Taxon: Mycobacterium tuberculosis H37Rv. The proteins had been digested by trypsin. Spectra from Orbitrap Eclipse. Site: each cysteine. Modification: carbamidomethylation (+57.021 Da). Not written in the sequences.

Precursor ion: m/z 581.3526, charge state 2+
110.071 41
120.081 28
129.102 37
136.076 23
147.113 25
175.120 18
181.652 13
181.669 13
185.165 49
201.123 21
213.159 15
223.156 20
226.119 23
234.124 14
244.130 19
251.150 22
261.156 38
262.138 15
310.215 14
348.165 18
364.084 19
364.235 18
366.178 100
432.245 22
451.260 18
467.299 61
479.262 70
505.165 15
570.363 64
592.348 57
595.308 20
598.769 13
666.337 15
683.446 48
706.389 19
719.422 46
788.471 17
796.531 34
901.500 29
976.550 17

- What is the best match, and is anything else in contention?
  DLHIIPVLNK (very strong)

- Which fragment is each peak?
  - b3, 366.178
- b4, 479.262
- y5, 570.363
- y8 2+, 467.299
- b5, 592.348
- internal VL-CO, 185.165
- y6, 683.446
- imm(H), 110.071
- y2, 261.156
- y1-H2O, 129.102
- y7, 796.531
- y1, 147.113
- internal LH, 251.150
- a2, 201.123
- internal LH-CO, 223.156
- y2-NH3, 244.130
- b3-H2O, 348.165
- internal LHI, 364.235
- b7, 788.471
- internal VL, 213.159
- internal IPV, 310.215

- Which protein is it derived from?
  Elongation factor 4 (lepA, P9WK97), residues 170 to 179.